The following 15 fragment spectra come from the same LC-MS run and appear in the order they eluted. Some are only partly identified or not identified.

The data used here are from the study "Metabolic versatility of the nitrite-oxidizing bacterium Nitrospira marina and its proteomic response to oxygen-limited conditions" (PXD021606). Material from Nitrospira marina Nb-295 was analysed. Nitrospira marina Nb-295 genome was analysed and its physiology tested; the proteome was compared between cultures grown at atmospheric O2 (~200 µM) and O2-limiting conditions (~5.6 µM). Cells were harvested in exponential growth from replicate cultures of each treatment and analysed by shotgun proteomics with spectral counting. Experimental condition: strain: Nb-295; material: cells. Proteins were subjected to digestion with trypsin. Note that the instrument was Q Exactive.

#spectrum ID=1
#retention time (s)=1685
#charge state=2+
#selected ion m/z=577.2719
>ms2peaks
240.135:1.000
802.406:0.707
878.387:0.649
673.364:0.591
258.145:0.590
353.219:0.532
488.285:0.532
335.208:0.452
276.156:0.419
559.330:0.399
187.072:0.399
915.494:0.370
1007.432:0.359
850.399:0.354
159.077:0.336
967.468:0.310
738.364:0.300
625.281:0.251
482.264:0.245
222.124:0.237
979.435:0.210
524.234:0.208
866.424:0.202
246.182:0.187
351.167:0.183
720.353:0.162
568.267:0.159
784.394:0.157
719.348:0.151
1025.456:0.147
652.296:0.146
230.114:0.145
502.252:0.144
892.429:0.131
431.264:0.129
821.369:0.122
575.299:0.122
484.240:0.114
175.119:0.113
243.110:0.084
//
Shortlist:
- GETQLTPEEK with a sodium ion in place of a proton (+21.982 Da); the site is not settled (0.90)
Neutral mass: 1152.529 Da
Annotated peaks: a2+ = 159.077, b2+ = 187.072, y2-H2O+ = 258.145, y2+ = 276.156, y8++ = 484.240, y4+ = 524.234, p-H2O++ = 568.267, y5+ = 625.281, y6-H2O+ = 720.353, y6+ = 738.364, a8+ = 850.399, y7+ = 866.424, b8+ = 878.387, y8+ = 967.468, a9+ = 979.435, b9+ = 1007.432

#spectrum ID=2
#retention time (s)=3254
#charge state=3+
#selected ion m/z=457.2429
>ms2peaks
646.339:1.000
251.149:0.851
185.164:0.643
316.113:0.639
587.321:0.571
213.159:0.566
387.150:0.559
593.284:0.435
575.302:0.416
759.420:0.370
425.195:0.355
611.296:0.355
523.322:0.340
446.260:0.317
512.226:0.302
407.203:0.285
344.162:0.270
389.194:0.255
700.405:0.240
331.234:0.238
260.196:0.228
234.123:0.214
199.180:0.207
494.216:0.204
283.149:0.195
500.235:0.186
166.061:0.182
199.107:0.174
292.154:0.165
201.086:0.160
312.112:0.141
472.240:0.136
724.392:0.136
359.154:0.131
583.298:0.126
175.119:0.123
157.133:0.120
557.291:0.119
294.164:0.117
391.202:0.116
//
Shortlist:
- IHC(pam)SVLAEDAIK (0.90)
Mods: propionamide on C3; Elemental formula: C59H100N16O19S; Precursor mass error: -0.2 ppm; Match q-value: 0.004; Neutral mass: 1368.707 Da
Annotated peaks: int. VL-CO = 185.164, int. AE = 201.086, int. VL = 213.159, b2+ = 251.149, y2+ = 260.196, int. HC(pam) = 312.112, int. AED = 316.113, y3+ = 331.234, int. AEDA = 387.150, b3+ = 425.195, y4+ = 446.260, b4-H2O+ = 494.216, b4+ = 512.226, y5-H2O+ = 557.291, y5+ = 575.302, a5+ = 583.298, b5-H2O+ = 593.284, b5+ = 611.296, y6+ = 646.339, y7+ = 759.420

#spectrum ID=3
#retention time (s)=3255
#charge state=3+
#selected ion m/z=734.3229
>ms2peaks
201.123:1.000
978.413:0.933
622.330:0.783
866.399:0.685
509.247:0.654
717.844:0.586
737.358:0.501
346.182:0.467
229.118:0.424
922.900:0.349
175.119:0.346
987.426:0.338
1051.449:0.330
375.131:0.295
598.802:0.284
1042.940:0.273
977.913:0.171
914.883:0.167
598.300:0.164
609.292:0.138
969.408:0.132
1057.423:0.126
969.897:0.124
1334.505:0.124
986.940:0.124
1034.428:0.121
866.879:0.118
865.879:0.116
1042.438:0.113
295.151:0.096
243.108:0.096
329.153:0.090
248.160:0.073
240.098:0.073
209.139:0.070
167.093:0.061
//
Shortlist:
- VEQNYDH(cam)QTYEDLYGNR (0.60)
- VEQNYD(cam)HQTYEDLYGNR (0.10)
Same sequence; the site is what is uncertain.
Neutral mass: 2199.947 Da
Annotated peaks (first sequence): y1+ = 175.119, a2+ = 201.123, b2+ = 229.118, int. QN = 243.108, y3-NH3+ = 329.153, y3+ = 346.182, y4+ = 509.247, y5+ = 622.330, y6+ = 737.358, y13++ = 865.879, y7+ = 866.399, y14++ = 922.900, y15-H2O++ = 977.913, y15-NH3++ = 978.413, y15++ = 986.940, y16-H2O++ = 1042.438, y16-NH3++ = 1042.940, y16++ = 1051.449

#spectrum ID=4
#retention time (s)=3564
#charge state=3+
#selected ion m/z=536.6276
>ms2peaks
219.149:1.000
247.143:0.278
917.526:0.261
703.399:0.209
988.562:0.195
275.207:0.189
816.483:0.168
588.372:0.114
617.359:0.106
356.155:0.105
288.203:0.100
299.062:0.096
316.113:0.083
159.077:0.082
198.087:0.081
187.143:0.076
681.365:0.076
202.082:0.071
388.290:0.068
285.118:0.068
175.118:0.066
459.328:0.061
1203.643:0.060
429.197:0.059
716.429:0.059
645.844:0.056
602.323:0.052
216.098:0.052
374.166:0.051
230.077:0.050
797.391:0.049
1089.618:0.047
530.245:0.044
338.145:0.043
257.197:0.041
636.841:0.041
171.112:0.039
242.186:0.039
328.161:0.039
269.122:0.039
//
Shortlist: unidentified
Neutral mass: 1606.861 Da

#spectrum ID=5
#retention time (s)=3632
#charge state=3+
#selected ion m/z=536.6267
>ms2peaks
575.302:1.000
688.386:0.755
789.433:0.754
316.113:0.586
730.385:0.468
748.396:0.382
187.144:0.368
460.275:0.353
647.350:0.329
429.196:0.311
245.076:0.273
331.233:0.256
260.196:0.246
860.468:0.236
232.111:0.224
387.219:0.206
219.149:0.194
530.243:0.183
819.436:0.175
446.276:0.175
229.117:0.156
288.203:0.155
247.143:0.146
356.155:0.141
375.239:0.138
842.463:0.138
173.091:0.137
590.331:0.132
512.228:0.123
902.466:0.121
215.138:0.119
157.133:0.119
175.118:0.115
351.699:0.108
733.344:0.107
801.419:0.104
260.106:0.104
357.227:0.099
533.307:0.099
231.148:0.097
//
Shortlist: not identified
Neutral mass: 1606.858 Da

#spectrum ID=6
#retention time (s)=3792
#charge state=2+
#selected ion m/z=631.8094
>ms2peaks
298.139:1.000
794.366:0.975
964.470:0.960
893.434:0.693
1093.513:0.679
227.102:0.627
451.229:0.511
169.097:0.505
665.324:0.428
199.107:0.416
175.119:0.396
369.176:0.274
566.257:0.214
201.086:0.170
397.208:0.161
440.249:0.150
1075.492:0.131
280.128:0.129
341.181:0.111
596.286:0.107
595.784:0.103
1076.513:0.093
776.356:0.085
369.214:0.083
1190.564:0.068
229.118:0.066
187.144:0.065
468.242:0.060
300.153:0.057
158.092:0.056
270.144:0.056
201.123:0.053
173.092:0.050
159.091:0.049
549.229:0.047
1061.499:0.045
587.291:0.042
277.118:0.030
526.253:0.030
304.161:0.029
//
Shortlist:
- APDAIEVDFER with an M+1 precursor (0.99)
Mods: none; Elemental formula: C55H84N14O20; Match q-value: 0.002; Neutral mass: 1261.604 Da (M+1 peak)
Annotated peaks: y1-NH3+ = 158.092, b2+ = 169.097, y1+ = 175.119, int. EV-CO = 201.123, int. EV = 229.118, int. FE = 277.118, int. DAI = 300.153, y2+ = 304.161, int. PDAI = 397.208, a5+ = 440.249, y3+ = 451.229, b5+ = 468.242, int. PDAIE = 526.253, y4-NH3+ = 549.229, y4+ = 566.257, y10++ = 595.784, y10++ M+1 = 596.286, y5+ = 665.324, y6-H2O+ = 776.356, y6+ = 794.366, y9+ = 1093.513, y10+ = 1190.564

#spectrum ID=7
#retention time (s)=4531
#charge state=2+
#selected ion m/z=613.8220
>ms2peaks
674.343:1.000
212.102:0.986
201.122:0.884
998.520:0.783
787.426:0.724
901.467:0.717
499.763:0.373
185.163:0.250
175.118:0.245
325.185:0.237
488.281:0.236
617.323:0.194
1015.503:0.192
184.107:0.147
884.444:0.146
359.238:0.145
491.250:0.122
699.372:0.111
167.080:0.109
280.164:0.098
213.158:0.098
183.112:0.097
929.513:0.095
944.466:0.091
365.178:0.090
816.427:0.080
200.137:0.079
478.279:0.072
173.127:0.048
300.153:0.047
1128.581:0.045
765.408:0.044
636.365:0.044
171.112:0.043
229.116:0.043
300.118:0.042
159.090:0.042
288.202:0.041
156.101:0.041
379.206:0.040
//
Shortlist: unassigned
Neutral mass: 1225.629 Da

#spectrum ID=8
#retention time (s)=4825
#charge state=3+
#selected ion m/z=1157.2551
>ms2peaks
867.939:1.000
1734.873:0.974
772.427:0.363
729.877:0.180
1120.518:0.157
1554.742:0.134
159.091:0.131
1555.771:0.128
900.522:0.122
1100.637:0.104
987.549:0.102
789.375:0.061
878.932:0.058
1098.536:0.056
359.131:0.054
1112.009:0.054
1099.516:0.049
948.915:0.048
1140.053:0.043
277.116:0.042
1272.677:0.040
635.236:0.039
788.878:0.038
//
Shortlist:
- GLAFFERAYHSYLAQGDRVGAGAALTQAVAC(cam)AK (0.35)
Neutral mass: 3468.743 Da
Annotated peaks: y16++ = 772.427, b13+ = 1555.771

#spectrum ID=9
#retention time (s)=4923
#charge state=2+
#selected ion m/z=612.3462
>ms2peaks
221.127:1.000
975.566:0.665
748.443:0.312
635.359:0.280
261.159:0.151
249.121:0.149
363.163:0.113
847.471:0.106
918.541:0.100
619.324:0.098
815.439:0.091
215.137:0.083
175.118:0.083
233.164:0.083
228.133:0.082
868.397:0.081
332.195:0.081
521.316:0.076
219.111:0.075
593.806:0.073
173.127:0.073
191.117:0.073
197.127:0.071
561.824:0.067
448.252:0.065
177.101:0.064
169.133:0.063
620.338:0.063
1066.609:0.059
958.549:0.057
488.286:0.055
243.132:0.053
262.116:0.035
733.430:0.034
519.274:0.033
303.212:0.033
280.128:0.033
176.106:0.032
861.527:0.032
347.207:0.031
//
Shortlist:
- TFGGIINGFR(me)K (0.65)
Neutral mass: 1222.678 Da
Annotated peaks: a2+ = 221.127, int. IN = 228.133, b2+ = 249.121, int. FGG = 262.116, b4+ = 363.163, y9++ = 488.286, y4+ = 521.316, y10++ = 561.824, y5+ = 635.359, y6+ = 748.443, y7+ = 861.527, y8+ = 918.541, y9-NH3+ = 958.549, y9+ = 975.566

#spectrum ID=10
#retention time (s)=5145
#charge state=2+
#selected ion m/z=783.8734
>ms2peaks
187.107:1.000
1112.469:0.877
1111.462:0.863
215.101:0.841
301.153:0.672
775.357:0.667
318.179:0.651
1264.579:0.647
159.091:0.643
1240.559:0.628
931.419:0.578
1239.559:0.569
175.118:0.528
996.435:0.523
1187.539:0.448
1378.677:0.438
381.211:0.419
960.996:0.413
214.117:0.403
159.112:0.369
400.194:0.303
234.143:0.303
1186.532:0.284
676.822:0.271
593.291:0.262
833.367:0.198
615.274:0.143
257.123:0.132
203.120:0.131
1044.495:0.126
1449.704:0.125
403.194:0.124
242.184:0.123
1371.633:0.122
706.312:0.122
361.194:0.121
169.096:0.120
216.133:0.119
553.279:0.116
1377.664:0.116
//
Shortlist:
- DVIADYKFPDFSK and a sodium ion in place of a proton (+21.982 Da), position not fixed by the fragments (0.40)
Neutral mass: 1565.732 Da
Annotated peaks: a2+ = 187.107, b2+ = 215.101, y2-H2O+ = 216.133, y2+ = 234.143, y3+ = 381.211, y5+ = 593.291, y11++ = 676.822, p-NH3++ = 775.357, b10+ = 1186.532, y10+ = 1239.559, y10+ M+1 = 1240.559

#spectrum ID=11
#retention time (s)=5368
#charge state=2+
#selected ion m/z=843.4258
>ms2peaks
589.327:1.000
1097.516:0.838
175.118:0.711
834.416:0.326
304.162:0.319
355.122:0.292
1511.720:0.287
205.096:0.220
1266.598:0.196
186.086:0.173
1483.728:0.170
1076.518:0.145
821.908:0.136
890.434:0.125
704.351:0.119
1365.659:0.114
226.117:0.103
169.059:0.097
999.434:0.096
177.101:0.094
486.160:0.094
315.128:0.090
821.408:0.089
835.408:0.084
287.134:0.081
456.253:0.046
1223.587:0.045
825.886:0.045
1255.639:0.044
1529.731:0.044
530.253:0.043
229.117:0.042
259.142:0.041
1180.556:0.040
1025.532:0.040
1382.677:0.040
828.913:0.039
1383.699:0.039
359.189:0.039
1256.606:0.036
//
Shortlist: no peptide assigned
Neutral mass: 1684.837 Da

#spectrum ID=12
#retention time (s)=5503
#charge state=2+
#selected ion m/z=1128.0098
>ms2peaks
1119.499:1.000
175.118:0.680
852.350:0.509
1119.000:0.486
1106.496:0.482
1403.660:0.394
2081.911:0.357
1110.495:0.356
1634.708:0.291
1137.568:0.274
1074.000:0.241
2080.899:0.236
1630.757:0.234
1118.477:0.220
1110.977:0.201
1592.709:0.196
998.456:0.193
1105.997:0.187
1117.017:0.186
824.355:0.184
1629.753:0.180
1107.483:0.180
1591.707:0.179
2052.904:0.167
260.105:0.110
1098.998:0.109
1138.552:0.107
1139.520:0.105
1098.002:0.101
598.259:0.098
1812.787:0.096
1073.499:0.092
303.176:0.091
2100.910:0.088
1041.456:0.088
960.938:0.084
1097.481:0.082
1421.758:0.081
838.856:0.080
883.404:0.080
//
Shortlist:
- MQGSSLPEHETYFFYLQR + a sodium ion in place of a proton (+21.982 Da) (site open) (0.40)
Neutral mass: 2254.005 Da
Annotated peaks: y1+ = 175.118, b2+ = 260.105, y2+ = 303.176, a8+ = 824.355, b14++ = 838.856, b8+ = 852.350, y15-H2O++ = 960.938, y16++ = 998.456, p-H2O++ = 1119.000, p-NH3++ = 1119.499, y8+ = 1137.568, y10+ = 1403.660, y12-NH3+ = 1634.708, a17+ = 2052.904, b17+ = 2080.899, b17+ M+1 = 2081.911

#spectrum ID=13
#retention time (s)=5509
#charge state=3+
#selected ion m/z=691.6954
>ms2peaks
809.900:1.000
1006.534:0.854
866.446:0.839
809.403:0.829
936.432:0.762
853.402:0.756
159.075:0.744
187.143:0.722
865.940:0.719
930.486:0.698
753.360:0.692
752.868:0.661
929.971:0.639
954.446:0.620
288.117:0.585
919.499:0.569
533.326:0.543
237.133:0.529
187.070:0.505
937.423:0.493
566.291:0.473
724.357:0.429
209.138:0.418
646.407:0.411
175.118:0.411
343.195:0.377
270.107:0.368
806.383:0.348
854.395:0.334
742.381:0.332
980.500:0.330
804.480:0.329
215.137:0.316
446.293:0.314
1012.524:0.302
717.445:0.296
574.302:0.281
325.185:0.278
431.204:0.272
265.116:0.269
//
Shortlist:
- ITQLIEQVNPGGQVWNVR plus a sodium ion in place of a proton (+21.982 Da), site not determined (0.40)
Neutral mass: 2072.064 Da
Annotated peaks: y1+ = 175.118, a2+ = 187.143, b2+ = 215.137, b3-H2O+ = 325.185, b3+ = 343.195, y4+ = 574.302, y13++ = 752.868, y14++ = 809.403, y14++ M+1 = 809.900, y15++ = 865.940, y15++ M+1 = 866.446, y16++ = 929.971, b8-NH3+ = 930.486, y17++ = 980.500, y9+ = 1012.524

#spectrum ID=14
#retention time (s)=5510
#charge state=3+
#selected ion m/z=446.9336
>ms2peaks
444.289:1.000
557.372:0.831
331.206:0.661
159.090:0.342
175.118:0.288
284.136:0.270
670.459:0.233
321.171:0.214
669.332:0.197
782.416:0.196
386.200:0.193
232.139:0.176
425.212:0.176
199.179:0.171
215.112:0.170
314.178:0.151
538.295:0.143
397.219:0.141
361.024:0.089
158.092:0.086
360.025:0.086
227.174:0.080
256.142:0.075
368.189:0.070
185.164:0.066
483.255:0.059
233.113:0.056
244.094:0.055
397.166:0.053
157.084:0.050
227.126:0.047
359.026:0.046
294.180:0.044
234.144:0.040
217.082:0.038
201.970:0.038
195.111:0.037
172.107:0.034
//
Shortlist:
- KE(me)NPWLLIVGR (0.60)
- K(me)ENPWLLIVGR (0.30)
Same sequence; the site is what is uncertain.
Neutral mass: 1337.779 Da
Annotated peaks (first sequence): y1-NH3+ = 158.092, imm. W = 159.090, y1+ = 175.118, int. LL-CO = 199.179, y2-NH3+ = 215.112, int. LL = 227.174, y2+ = 232.139, int. PW-CO = 256.142, int. PW = 284.136, y3-NH3+ = 314.178, y3+ = 331.206, b3-H2O+ = 368.189, b3+ = 386.200, int. PWL = 397.219, y4+ = 444.289, b4+ = 483.255, y5+ = 557.372, b5+ = 669.332, y6+ = 670.459, b6+ = 782.416

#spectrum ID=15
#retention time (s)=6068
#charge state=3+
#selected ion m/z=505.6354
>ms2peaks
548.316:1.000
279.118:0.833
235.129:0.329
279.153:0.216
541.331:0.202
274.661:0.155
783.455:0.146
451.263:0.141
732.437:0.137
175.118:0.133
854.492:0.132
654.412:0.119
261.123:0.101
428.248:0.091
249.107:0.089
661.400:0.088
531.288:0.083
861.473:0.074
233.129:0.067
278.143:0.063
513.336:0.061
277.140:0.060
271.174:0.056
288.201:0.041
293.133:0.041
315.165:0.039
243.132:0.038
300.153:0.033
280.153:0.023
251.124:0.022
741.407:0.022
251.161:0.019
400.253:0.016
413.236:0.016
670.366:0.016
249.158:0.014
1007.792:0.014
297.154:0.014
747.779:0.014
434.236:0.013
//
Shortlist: no peptide assigned
Neutral mass: 1513.884 Da